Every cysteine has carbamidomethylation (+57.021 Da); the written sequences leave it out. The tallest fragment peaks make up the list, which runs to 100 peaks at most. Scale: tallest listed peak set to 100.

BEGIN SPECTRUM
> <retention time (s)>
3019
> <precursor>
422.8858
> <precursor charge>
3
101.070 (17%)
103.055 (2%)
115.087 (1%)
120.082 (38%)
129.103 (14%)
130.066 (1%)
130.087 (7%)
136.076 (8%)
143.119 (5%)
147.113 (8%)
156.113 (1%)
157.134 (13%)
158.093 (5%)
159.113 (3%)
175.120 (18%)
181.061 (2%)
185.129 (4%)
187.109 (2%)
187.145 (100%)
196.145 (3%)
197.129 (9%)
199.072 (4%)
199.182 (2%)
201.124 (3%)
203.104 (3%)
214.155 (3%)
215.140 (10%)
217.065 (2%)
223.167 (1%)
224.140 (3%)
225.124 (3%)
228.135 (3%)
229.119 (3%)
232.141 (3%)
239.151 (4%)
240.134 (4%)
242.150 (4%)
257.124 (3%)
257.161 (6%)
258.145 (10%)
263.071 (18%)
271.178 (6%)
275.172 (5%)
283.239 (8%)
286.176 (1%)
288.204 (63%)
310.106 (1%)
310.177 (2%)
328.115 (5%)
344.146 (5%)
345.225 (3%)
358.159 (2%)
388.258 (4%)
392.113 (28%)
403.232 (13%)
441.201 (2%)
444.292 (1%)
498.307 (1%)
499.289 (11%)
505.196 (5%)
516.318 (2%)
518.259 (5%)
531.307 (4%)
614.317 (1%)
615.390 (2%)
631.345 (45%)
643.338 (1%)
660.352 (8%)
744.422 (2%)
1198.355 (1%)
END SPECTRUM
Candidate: M(ox)DELFVQIQK
Match confidence: confident, 99%
Alternatives: -
Chemical formula: C56H91N13O18S
Calculated mass: 1265.6326 Da
Precursor mass error: +2.4 ppm
Intensity explained: 29%
Cleavages seen: 8 of 9
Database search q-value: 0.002
From protein: Acyl carrier protein (acpP, A0AA87TFZ2)
Observed mass: 1265.636 Da
Assignments:
m/z 120.082: imm(F)
m/z 129.103: y1-H2O
m/z 130.087: y1-NH3
m/z 147.113: y1
m/z 199.072: b2-CH4SO
m/z 257.161: y2-H2O
m/z 258.145: y2-NH3
m/z 263.071: b2
m/z 275.172: y2
m/z 328.115: b3-CH4SO
m/z 358.159: DEL internal
m/z 388.258: y3
m/z 392.113: b3
m/z 441.201: b4-CH4SO
m/z 498.307: y4-H2O
m/z 499.289: y4-NH3
m/z 505.196: b4
m/z 516.318: y4
m/z 615.390: y5

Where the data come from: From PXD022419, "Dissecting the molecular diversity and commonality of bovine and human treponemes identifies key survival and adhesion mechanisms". Recorded for this sample: organism: Treponema sp. T19; material: cell pellet. enzyme=trypsin. The spectra were recorded on Q Exactive.